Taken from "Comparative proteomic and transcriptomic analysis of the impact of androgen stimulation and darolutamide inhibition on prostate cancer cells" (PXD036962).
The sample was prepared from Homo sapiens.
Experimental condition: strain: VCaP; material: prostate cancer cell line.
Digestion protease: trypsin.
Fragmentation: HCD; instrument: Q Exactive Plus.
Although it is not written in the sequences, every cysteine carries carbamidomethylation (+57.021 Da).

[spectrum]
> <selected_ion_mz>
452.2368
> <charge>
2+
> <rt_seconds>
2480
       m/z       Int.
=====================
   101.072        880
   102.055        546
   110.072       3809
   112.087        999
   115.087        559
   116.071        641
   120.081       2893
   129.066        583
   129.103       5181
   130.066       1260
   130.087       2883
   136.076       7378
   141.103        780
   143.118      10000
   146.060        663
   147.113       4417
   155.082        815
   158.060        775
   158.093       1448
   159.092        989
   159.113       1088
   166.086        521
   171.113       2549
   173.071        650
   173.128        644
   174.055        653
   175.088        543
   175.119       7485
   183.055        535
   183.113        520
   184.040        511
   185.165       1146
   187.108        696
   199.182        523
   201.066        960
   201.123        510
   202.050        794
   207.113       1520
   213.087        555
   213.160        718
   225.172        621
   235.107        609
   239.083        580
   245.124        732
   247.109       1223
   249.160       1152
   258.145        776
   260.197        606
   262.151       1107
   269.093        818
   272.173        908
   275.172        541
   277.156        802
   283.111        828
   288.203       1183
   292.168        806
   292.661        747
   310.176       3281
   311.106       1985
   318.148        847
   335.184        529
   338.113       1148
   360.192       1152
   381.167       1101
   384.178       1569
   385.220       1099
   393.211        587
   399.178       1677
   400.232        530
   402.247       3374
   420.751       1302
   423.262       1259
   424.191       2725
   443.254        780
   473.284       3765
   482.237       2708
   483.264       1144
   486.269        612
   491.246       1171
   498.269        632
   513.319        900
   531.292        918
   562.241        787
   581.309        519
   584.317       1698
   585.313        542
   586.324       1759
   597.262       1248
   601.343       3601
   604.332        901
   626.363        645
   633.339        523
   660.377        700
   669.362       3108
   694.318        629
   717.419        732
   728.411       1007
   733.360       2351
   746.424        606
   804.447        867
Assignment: AVM[Oxidation]YLYK (confidence 99%)
Chemical formula: C43H66N8O11S; Theoretical neutral mass: 902.4572 Da; Mass error: +2.1 ppm; Organism: Homo sapiens; Observed mass: 902.459 Da; Order not fixed by the main ion series: A1-V2
Peaks accounted for: 147.113 y1; 310.176 y2; 423.262 y3; 586.324 y4; 733.360 y5; 171.113 b2; 318.148 b3; 129.103 y1-H2O; 130.087 y1-NH3; 292.168 y2-H2O; 669.362 y5-CH4SO; 143.118 a2; 424.191 internal-M[Oxidation]YL; 136.076 imm(Y)